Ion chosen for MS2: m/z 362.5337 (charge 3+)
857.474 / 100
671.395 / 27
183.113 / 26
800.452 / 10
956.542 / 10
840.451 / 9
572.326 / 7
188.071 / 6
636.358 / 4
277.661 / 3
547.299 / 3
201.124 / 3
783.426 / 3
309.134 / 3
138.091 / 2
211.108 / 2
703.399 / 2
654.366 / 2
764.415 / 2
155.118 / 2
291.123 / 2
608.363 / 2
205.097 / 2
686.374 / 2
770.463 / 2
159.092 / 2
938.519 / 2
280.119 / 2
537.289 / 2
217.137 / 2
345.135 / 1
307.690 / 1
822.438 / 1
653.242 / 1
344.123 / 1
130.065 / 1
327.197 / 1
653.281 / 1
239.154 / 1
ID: EVGPRSRVW (confidence 90%); or DIGPRSRVW (confidence 10%)
More than one peptide fits the precursor and some of the fragments.
Modifications: none; Molecular formula: C48H76N16O13; Theoretical neutral mass: 1084.5778 Da; Protein: Aminopeptidase B (RNPEP, Q9H4A4); Species: Homo sapiens
What each peak is for the first candidate: 159.092 W immonium, 201.124 a2+, 205.097 y1+, 211.108 b2-H2O+, 547.299 y4+, 686.374 y5-NH3+, 703.399 y5+, 764.415 b7-H2O+, 783.426 y6-NH3+, 800.452 y6+, 840.451 y7-NH3+, 857.474 y7+, 956.542 y8+

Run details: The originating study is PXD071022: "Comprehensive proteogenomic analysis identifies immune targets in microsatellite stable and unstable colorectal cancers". Sample organism: Homo sapiens. There was no protease digestion in this experiment. Which instrument? Orbitrap Ascend.